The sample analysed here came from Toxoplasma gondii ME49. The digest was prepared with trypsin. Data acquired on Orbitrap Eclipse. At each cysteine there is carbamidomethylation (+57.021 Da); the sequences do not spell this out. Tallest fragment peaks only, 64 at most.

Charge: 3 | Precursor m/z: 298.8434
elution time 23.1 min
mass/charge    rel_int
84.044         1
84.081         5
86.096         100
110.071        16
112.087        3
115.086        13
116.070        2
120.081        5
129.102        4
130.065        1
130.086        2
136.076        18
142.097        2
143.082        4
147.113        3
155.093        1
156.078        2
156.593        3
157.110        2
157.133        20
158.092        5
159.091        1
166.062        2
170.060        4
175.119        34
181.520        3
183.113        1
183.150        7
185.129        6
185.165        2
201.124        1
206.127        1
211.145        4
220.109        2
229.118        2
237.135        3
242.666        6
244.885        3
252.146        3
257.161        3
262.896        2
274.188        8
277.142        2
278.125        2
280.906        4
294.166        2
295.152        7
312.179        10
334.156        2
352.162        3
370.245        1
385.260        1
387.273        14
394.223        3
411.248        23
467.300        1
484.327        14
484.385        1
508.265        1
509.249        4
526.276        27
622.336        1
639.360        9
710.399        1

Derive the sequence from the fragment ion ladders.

The neutral mass of the precursor (m/z 298.8434, 3+) is 893.508 Da.

y series | from C-terminus | start H2O + H+ (19.018):
y1 175.119: +156.101 = R
y2 312.179: +137.060 = H
y3 411.248: +99.069 = V
y4 526.276: +115.028 = D
y5 639.360: +113.084 = L/I
y6 710.399: +71.039 = A
The whole peptide (MH+) lies 184.12 above the last y ion, matching possibly A + L/I

These steps get as far as [184.12]ALDVHR, leaving the gaps open. L is written for L/I.

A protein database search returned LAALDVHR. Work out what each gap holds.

LA weighs 184.121, for the gap of 184.12.
Total: 893.508 Da calculated, 893.508 Da from the precursor.

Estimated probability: 0.99
Peak annotations: y1 (175.119), y2 (312.179), y2^2+ (156.593), y3 (411.248), y3^2+ (206.127), y4 (526.276), y5 (639.360), y6 (710.399), b2 (185.129), y1-H2O (157.110), y1-NH3 (158.092), y2-H2O (294.166), y2-NH3 (295.152), y3-NH3 (394.223), y4-H2O (508.265), y4-NH3 (509.249), y5-NH3 (622.336), a2 (157.133), internal AA-CO (115.086), internal AA (143.082), internal LD-CO (201.124), internal LD (229.118), internal VH (237.135), internal DVH (352.162), imm(L/I) (86.096), imm(H) (110.071), imm(R-NH3) (112.087)